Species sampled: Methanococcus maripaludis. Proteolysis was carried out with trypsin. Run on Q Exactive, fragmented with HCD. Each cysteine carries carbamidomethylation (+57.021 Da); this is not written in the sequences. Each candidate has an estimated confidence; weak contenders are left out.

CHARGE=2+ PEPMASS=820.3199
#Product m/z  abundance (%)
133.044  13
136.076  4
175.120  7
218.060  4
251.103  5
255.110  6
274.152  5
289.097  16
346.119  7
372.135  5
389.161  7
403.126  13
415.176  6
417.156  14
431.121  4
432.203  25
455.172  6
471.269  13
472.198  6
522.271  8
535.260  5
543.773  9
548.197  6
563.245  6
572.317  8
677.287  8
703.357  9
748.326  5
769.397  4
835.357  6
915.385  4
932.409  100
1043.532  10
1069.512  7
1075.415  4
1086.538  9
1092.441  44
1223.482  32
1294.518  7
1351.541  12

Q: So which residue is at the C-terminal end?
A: The residue is arginine (R).

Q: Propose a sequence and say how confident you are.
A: AGCGAMCPSANMPCR
Estimated probability: 0.99

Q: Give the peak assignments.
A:
m/z 133.044: Imm-C(cam)
m/z 175.120: y1
m/z 218.060: int(GC)
m/z 289.097: b3
m/z 346.119: b4
m/z 389.161: a5
m/z 415.176: y3-NH3
m/z 417.156: b5
m/z 432.203: y3
m/z 548.197: b6
m/z 563.245: y4
m/z 677.287: y5
m/z 748.326: y6
m/z 835.357: y7
m/z 915.385: y8-NH3
m/z 932.409: y8
m/z 1075.415: y9-NH3
m/z 1092.441: y9
m/z 1223.482: y10
m/z 1294.518: y11
m/z 1351.541: y12

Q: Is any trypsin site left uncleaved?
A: No.

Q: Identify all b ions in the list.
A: b3, b4, b5 and b6.

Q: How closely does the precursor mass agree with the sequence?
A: With a calculated m/z of 820.3169, the error comes to +3.6 ppm.